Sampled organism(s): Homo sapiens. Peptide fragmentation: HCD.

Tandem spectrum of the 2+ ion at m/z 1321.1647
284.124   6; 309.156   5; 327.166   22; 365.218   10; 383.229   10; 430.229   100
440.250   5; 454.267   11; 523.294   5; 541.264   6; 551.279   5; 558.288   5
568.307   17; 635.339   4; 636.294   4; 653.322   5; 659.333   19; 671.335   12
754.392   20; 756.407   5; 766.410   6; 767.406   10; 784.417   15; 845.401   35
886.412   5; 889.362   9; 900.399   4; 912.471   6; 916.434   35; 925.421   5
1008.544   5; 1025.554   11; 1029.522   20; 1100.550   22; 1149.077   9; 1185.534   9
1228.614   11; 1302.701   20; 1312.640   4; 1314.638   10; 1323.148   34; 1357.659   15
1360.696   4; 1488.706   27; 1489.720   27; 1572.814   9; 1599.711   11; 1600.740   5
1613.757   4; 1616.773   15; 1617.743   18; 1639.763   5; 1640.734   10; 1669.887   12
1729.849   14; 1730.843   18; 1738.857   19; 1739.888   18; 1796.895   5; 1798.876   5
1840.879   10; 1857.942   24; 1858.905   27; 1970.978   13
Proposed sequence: SGLSPTQIQLQMEQALAGETQPGEK (prob. 99%)
Modifications: none; Cleavages seen: 15 of 24; Protein: Transcription factor Sp2 (SP2, Q02086); Location: 475-499; Protein's organism: Homo sapiens; Neutral mass: 2640.315 Da
Interpreted peaks:
y4: 430.23
y9: 916.43
y8: 845.40
y14 13C: 1489.72
y14: 1488.71
y11: 1100.55
b4-H2O: 327.17
y10: 1029.52
y6: 659.33
y16 13C: 1730.84
internal PTQIQ: 568.31
y13: 1357.66
b8: 784.42
y15: 1616.77
y16: 1729.85
y18: 1970.98
b7: 671.34
y15-NH3: 1599.71
y12: 1228.61
b10: 1025.55
y17-NH3: 1840.88
b8-NH3: 767.41
y21 2+: 1149.08
b9: 912.47
b8-H2O: 766.41
y5-NH3: 541.26
internal PGE: 284.12
b17: 1796.90
internal PTQI: 440.25
b7-H2O: 653.32
b10-NH3: 1008.54
y5: 558.29
precursor-NH3 2+: 1312.64